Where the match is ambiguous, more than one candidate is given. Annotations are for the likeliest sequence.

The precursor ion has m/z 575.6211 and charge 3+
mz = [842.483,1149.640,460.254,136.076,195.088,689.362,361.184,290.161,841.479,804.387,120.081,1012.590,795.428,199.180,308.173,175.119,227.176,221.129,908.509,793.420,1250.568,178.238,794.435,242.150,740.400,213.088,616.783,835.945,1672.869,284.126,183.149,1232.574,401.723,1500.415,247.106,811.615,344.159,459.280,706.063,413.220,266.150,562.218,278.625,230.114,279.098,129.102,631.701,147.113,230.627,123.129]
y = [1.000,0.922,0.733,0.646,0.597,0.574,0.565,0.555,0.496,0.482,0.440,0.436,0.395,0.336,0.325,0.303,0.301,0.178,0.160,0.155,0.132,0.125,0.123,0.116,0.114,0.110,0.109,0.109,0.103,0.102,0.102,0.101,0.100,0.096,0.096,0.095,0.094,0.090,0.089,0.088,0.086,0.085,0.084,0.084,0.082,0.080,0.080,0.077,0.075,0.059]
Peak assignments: 175.12 [y1], 361.18 [y3], 460.25 [y4], 230.63 [y4++], 689.36 [y6], 804.39 [y7], 1250.57 [y11], 227.18 [b2], 344.16 [y3-NH3], 616.78 [y11-H2O++], 740.40 [b7-H2O], 199.18 [a2], 213.09 [int. PD], 230.11 [int. TQ], 279.10 [int. YD], 284.13 [int. PDA], 562.22 [int. PDAYD], 120.08 [imm F], 136.08 [imm Y]
ID: ILTFPDAYDTQVGER
Conf.: 99%
Mods: none; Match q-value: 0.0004; Neutral mass: 1723.841 Da

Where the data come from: Species in the dataset: Spodoptera frugiperda and Trichoplusia ni. Sample details: strain: High Five; material: cells; extract: tryptic peptides, high pH reversed-phase prefractionated; method: MaxQuant Andromeda peak list, HCD FTMS. The digestion used trypsin. Multiply charged fragments may be listed at their singly charged m/z, since the data were charge-deconvoluted.